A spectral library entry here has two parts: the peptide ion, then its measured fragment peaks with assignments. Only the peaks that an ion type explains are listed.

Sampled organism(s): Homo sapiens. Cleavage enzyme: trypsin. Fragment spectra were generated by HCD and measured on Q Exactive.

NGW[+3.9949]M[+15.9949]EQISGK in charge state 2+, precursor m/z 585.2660
- 129.1020   766 y1-H2O
- 130.0862   153 y1-NH3
- 144.0766   131 a2
- 147.1123   291 y1
- 154.0605   46 b2-H2O
- 155.0446   107 b2-NH3
- 172.0713   335 b2
- 186.1232   106 y2-H2O
- 204.1340   399 y2
- 248.1020   72 int(GW[+3.9949])
- 291.1657   999 y3
- 345.1183   104 b3-NH3
- 362.1452   185 b3
- 404.2499   370 y4
- 405.1422   80 int(M[+15.9949]EQ)
- 515.2809   116 y5-NH3
- 532.3072   206 y5
- 643.3377   114 y6-H2O
- 661.3491   508 y6
- 744.3853   332 y7-CH4SO
- 808.3848   573 y7
- 998.4547   81 y8
- 1055.4803   75 y9
Match confidence: 90%

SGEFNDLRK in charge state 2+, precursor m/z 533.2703
- 102.0551   440 immonium E
- 117.0658   219 a2
- 120.0807   424 immonium F
- 129.1020   696 y1-H2O
- 130.0860   204 y1-NH3
- 145.0604   497 b2
- 147.1124   349 y1
- 159.0762   74 int(GE-CO)
- 187.0710   188 int(GE)
- 246.1077   88 a3
- 274.1023   546 b3
- 303.2130   102 y2
- 396.7211   333 y6 2+
- 416.2969   616 y3
- 452.2368   284 y7-H2O 2+
- 461.2424   111 y7 2+
- 489.7525   286 y8 2+
- 524.2621   84 precursor-H2O 2+
- 524.7545   90 precursor-NH3 2+
- 531.3234   301 y4
- 628.3395   169 y5-NH3
- 645.3655   771 y5
- 775.4122   151 y6-NH3
- 792.4343   999 y6
- 921.4755   209 y7
- 978.4962   91 y8
Match confidence: 99%

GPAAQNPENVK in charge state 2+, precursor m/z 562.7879
- 101.0711   105 immonium Q
- 127.0864   737 a2
- 129.1020   679 y1-H2O
- 130.0860   227 y1-NH3
- 147.1124   375 y1
- 155.0811   863 b2
- 169.0967   114 int(PA)
- 198.1235   118 a3
- 208.1075   95 b3-H2O
- 226.1182   740 b3
- 269.1604   286 a4
- 297.1554   300 b4
- 341.1452   172 int(NPE)
- 360.2233   239 y3
- 440.2126   141 int(PENV)
- 534.2765   163 y10 2+
- 586.3177   999 y5
- 700.3604   636 y6
- 810.4099   126 y7-H2O
- 811.3918   364 y7-NH3
- 828.4185   423 y7
- 899.4555   793 y8
- 970.4926   620 y9
Match confidence: 99%

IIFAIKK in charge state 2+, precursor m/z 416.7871
- 120.0808   240 immonium F
- 129.1021   636 y1-H2O
- 130.0862   90 y1-NH3
- 147.1124   124 y1
- 157.1333   63 int(AI-CO)
- 185.1279   41 int(AI)
- 191.1177   51 int(FA-CO)
- 199.1804   979 a2
- 219.1125   176 int(FA)
- 227.1752   256 b2
- 233.1641   90 int(IF-CO)
- 242.1860   183 int(IK)
- 257.1969   66 y2-H2O
- 261.1597   109 int(IF)
- 275.2072   264 y2
- 303.7017   49 y5 2+
- 332.1964   187 int(IFA)
- 360.2429   18 y6 2+
- 388.2915   118 y3
- 445.2796   40 b4
- 459.3282   179 y4
- 606.3960   999 y5
- 719.4793   263 y6
Match confidence: 99%

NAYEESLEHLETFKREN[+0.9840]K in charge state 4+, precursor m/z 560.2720
- 102.0552   132 immonium E
- 110.0714   140 immonium H
- 120.0807   78 immonium F
- 129.1021   320 y1-H2O
- 136.0755   999 immonium Y
- 147.1125   113 y1
- 158.0922   529 a2
- 186.0872   213 b2
- 265.1180   320 int(YE-CO)
- 293.1129   161 int(YE)
- 349.1507   66 b3
- 544.6168   70 y13 3+
- 583.3133   87 y9 2+
- 651.8417   246 y10 2+
- 707.3555   66 y11-H2O 2+
- 716.3628   198 y11 2+
- 772.9041   99 y12 2+
- 816.4208   265 y13 2+
- 871.9377   128 y14-H2O 2+
- 872.4345   195 y14-NH3 2+
- 880.9417   321 y14 2+
- 923.4908   95 y7
- 936.4565   120 y15-H2O 2+
- 945.4660   201 y15 2+
- 1052.5363   124 y8
- 1165.6205   86 y9
Match confidence: 85%